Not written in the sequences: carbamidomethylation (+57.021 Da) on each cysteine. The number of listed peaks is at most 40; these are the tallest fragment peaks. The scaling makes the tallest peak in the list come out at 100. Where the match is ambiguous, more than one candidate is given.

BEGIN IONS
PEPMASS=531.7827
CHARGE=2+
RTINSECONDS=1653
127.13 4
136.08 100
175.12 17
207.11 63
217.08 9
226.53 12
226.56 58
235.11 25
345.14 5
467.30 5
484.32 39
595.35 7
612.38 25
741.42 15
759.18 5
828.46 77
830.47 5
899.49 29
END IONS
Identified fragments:
175.12 y(1) +R
484.32 y(4) +PLV
612.38 y(5) +Q
741.42 y(6) +E
828.46 y(7) +S
899.49 y(8) +A
235.11 b(2) +YA
595.35 y(5)-NH3
207.11 a(2)
217.08 SE internal
345.14 SEQ internal
136.08 Y immonium
Candidate: YASEQPLVR (tentative, 50%) / YASEQPIVR (tentative, 50%)
Mass alone cannot separate the I and L versions.
Observed mass: 1061.551 Da

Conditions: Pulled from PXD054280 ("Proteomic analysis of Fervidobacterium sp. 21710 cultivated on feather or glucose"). The sample: organism: Fervidobacterium sp; strain: DSM 21710; genome: CP126500. Protein digestion was performed with trypsin. These spectra were measured on Orbitrap Exploris 480.